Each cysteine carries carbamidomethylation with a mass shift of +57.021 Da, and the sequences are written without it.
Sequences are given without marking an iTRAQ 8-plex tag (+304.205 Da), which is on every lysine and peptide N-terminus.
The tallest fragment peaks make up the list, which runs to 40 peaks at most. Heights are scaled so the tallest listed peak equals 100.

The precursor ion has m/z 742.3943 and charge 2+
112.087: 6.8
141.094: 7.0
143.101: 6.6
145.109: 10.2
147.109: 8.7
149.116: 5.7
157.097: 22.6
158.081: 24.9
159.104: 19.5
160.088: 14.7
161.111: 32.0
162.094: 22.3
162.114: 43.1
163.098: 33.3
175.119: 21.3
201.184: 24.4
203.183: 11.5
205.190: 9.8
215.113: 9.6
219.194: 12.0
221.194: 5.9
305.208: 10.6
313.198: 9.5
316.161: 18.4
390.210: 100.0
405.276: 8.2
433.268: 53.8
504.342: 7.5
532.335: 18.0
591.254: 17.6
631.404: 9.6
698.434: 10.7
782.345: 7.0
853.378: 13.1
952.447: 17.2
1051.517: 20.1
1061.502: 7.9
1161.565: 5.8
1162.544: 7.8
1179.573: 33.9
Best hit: QVVASSW(diox)GTGR
Certainty: 90%
Alternative assignments: none in contention
Modifications: dioxidation on W7; Monoisotopic mass: 1482.7734 Da; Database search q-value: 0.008; Precursor neutral mass: 1482.774 Da
Assigned peaks:
- 112.087: imm. R-NH3
- 175.119: y1
- 215.113: y2-NH3
- 316.161: y3-NH3
- 390.210: y4
- 405.276: a1
- 433.268: b1
- 504.342: a2
- 532.335: b2
- 591.254: y5-NH3
- 631.404: b3
- 782.345: y7
- 853.378: y8
- 952.447: y9
- 1051.517: y10

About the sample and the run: Biological source: Phaeodactylum tricornutum. The sample: material: cells. Digest: trypsin. Spectra from LTQ Orbitrap Velos.